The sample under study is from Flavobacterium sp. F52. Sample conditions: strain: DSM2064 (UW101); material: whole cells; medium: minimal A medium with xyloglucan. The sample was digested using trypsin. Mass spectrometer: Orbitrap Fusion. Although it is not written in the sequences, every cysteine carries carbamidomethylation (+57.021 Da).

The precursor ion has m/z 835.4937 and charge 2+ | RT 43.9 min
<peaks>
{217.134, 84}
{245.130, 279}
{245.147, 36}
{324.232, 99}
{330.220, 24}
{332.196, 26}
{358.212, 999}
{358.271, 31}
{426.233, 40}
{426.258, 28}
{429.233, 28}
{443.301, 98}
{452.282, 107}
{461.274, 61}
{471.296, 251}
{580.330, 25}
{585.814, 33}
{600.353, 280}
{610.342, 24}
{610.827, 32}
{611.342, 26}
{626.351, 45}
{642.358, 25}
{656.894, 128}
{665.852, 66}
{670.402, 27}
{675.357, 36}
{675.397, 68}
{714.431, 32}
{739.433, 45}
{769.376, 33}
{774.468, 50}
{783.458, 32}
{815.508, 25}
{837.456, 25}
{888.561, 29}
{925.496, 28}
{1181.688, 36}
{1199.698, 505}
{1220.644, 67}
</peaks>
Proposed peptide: [Delta:H(2)C(2)]-AFLLPSQLVTIADKK, 0.40
Identified fragments: [(217.13, "a(2)"), (245.13, "b(2)"), (330.22, "a(3)"), (358.21, "b(3)"), (426.23, "int LPSQ"), (443.30, "a(4)"), (461.27, "y(4)"), (471.30, "b(4)"), (600.35, "y(11)++"), (626.35, "int PSQLVT"), (656.89, "y(12)++"), (675.40, "y(6)"), (774.47, "y(7)"), (1181.69, "y(11)-H2O"), (1199.70, "y(11)")]